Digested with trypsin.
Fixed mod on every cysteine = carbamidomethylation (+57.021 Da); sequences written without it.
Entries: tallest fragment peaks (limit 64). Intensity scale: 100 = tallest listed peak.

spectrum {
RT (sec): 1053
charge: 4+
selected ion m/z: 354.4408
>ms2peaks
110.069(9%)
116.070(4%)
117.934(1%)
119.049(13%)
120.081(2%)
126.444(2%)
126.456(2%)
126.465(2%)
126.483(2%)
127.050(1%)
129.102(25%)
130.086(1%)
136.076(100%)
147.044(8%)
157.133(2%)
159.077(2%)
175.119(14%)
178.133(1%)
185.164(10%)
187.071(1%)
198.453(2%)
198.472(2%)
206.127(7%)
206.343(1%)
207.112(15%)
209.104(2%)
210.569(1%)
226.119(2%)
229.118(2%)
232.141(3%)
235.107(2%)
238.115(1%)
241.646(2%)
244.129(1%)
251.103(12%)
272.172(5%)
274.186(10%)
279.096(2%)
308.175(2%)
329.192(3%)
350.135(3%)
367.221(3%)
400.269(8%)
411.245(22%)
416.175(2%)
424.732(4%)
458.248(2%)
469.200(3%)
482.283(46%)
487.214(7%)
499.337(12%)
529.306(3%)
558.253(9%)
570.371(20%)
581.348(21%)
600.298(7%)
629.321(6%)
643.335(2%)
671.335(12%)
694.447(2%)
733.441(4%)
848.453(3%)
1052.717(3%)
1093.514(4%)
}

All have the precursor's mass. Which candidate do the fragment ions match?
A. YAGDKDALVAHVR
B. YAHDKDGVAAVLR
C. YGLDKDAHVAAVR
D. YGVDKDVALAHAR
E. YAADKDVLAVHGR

A
The number of matched b and y ions is 9 for A, 2 for B, 2 for C, 1 for D and 3 for E.

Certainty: 0.99
Peak annotations: imm(H) at 110.069; imm(Y) at 136.076; DA-CO internal at 159.077; y1 at 175.119; DA internal at 187.071; y3^2+ at 206.127; a2 at 207.112; AH internal at 209.104; b2 at 235.107; y4^2+ at 241.646; DK internal at 244.129; y2 at 274.186; y3 at 411.245; GDKD internal at 416.175; y4 at 482.283; y5 at 581.348; y6 at 694.447